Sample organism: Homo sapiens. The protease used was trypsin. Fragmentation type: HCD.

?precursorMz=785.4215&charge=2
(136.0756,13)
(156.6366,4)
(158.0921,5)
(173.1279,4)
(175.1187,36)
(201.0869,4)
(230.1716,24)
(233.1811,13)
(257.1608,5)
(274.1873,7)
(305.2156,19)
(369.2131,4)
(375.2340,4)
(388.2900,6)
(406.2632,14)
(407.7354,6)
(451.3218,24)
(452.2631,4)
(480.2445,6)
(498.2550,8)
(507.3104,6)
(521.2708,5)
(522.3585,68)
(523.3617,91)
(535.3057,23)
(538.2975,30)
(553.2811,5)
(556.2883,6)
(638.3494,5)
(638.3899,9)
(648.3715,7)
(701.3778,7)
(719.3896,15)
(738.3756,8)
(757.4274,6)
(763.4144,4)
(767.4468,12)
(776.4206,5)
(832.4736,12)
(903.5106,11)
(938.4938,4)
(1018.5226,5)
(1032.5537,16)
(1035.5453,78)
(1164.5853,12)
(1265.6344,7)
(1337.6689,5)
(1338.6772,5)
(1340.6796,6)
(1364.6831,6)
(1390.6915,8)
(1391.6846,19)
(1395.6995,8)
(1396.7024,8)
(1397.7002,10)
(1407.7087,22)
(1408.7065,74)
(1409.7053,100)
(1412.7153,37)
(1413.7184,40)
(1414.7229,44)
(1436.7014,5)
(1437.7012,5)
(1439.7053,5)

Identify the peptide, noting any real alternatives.
[TMTpro]-TEPSIAEYTVR
Est. probability: 90%

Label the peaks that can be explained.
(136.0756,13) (Y immonium)
(156.6366,4) (?)
(158.0921,5) (y1-17)
(173.1279,4) (?)
(175.1187,36) (y1)
(201.0869,4) (?)
(230.1716,24) (?)
(233.1811,13) (?)
(257.1608,5) (y2-17)
(274.1873,7) (y2)
(305.2156,19) (intact tag)
(369.2131,4) (PSIA internal)
(375.2340,4) (y3)
(388.2900,6) (?)
(406.2632,14) (b1)
(407.7354,6) (?)
(451.3218,24) (?)
(452.2631,4) (?)
(480.2445,6) (?)
(498.2550,8) (PSIAE internal)
(507.3104,6) (a2)
(521.2708,5) (y4-17)
(522.3585,68) (?)
(523.3617,91) (?)
(535.3057,23) (b2)
(538.2975,30) (y4)
(553.2811,5) (?)
(556.2883,6) (?)
(638.3494,5) (?)
(638.3899,9) (?)
(648.3715,7) (?)
(701.3778,7) (b4-18)
(719.3896,15) (b4)
(738.3756,8) (y6)
(757.4274,6) (?)
(763.4144,4) (?)
(767.4468,12) (?)
(776.4206,5) (precursor-18^2)
(832.4736,12) (b5)
(903.5106,11) (b6)
(938.4938,4) (y8)
(1018.5226,5) (y9-17)
(1032.5537,16) (b7)
(1035.5453,78) (y9)
(1164.5853,12) (y10)
(1265.6344,7) (?)
(1337.6689,5) (?)
(1338.6772,5) (?)
(1340.6796,6) (?)
(1364.6831,6) (?)
(1390.6915,8) (?)
(1391.6846,19) (?)
(1395.6995,8) (?)
(1396.7024,8) (?)
(1397.7002,10) (?)
(1407.7087,22) (?)
(1408.7065,74) (?)
(1409.7053,100) (?)
(1412.7153,37) (?)
(1413.7184,40) (?)
(1414.7229,44) (?)
(1436.7014,5) (?)
(1437.7012,5) (?)
(1439.7053,5) (?)

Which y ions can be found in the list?
y1, y2, y3, y4, y6, y8, y9 and y10.

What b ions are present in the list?
b1, b2, b4, b5, b6 and b7.

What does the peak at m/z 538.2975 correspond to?
You are looking at y4 at m/z 538.2975, which corresponds to the last 4 residues (YTVR), charge 1+.